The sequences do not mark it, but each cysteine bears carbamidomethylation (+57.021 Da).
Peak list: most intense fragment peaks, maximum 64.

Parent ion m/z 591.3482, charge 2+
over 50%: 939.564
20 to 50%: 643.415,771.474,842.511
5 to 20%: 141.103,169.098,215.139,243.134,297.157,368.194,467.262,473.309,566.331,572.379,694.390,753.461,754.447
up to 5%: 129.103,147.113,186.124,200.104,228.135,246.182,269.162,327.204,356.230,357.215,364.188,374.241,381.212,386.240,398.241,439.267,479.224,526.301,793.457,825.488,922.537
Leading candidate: LEPAQAVVQVK
Certainty: high, 99%
Modified residues: none
Elemental formula: C53H92N14O16
Explained intensity: 92%
Backbone bonds with an ion: 9 of 10
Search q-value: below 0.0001
Protein: Nodal modulator 3 (LOC113501382, A0A7E5WC73)
Location: 182-192
Species: Trichoplusia ni
Precursor neutral mass: 1180.682 Da
Order not fixed by the main ion series: L1-E2
Assigned peaks: 147.113 -> y1, 246.182 -> y2, 374.241 -> y3, 473.309 -> y4, 572.379 -> y5, 643.415 -> y6, 771.474 -> y7, 386.240 -> y7^2, 842.511 -> y8, 939.564 -> y9, 243.134 -> b2, 129.103 -> y1-H2O, 356.230 -> y3-H2O, 357.215 -> y3-NH3, 754.447 -> y7-NH3, 825.488 -> y8-NH3, 922.537 -> y9-NH3, 215.139 -> a2, 141.103 -> internal-PA-CO, 169.098 -> internal-PA, 200.104 -> internal-AQ, 228.135 -> internal-VQ, 297.157 -> internal-PAQ, 327.204 -> internal-VVQ, 368.194 -> internal-PAQA, 398.241 -> internal-QAVV, 467.262 -> internal-PAQAV, 566.331 -> internal-PAQAVV

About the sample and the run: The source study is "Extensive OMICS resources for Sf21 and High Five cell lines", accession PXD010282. The study's record names Spodoptera frugiperda and Trichoplusia ni. Digestion enzyme: trypsin. These are deconvoluted peaks, so an ion of higher charge, the precursor included, can appear at its 1+ m/z.